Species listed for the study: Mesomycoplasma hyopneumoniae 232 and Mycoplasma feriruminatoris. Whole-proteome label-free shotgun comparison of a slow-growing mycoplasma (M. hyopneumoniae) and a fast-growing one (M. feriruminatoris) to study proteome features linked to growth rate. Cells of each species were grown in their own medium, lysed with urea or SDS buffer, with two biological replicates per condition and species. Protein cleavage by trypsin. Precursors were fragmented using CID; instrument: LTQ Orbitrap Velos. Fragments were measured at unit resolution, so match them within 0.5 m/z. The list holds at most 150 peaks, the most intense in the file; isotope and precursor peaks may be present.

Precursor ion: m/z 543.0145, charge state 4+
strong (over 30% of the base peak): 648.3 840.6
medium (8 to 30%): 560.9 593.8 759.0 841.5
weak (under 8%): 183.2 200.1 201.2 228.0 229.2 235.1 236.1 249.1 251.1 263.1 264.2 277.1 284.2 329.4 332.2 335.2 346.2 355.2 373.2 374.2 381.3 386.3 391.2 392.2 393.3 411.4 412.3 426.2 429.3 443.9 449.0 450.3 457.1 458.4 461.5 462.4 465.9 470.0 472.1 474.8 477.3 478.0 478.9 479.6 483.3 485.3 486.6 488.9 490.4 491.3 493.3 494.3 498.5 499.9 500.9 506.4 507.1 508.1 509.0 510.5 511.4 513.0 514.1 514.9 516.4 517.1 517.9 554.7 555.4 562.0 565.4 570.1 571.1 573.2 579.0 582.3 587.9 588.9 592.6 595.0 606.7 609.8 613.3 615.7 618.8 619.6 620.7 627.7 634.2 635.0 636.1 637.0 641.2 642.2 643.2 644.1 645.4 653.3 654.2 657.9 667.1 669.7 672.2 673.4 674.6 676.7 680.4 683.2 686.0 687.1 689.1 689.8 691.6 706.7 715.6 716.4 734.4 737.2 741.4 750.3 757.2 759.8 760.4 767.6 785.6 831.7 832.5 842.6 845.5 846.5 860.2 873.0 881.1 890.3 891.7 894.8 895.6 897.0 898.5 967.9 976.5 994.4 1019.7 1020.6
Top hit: NLYVYSGSEHPHLGQNPEK 99%
Mods: none; Monoisotopic mass: 2168.0287 Da; Share of listed intensity explained: 64%; Bond coverage: 6 of 18; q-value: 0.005; Taxon: Mesomycoplasma hyopneumoniae; Precursor neutral mass: 2168.029 Da
Peak annotations: 510.5 (y9++) | 715.6 (y13++) | 759.0 (y14++) | 506.4 (y14+++) | 840.6 (y15++) | 560.9 (y15+++) | 648.3 (y17+++) | 228.0 (b2+) | 391.2 (b3+) | 200.1 (a2+) | 593.8 (y16+++ or b16-H2O+++) | 392.2 (b3+ isotope)